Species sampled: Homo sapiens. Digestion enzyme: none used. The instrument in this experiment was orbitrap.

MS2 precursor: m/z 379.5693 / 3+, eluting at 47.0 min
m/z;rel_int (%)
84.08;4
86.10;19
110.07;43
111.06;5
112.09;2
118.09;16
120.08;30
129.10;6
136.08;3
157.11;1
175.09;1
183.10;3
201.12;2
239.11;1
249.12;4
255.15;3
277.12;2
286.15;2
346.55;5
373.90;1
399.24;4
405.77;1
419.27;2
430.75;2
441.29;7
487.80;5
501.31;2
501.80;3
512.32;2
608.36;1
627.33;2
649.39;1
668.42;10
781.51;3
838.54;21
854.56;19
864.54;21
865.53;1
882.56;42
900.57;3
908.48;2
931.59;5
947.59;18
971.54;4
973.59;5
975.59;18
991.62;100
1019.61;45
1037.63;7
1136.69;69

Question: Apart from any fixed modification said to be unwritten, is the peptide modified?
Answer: No, none.

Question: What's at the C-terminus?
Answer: Valine, V.

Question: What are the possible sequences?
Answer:
1. RELLRLTHV: 99%

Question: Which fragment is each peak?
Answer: 118.09 (y_1), 255.15 (y_2), 286.15 (b_2), 399.24 (b_3), 512.32 (b_4), 668.42 (b_5), 781.51 (b_6), 882.56 (b_7), 1019.61 (b_8), 608.36 (y_5-NH3), 864.54 (b_7-H2O), 865.53 (b_7-NH3), 501.31 (b_8-H2O²⁺), 501.80 (b_8-NH3²⁺), 854.56 (a_7), 991.62 (a_8), 373.90 (prec-NH3³⁺), 1136.69 (prec), 86.10 (immonium L/I), 110.07 (immonium H), 112.09 (immonium R-NH3)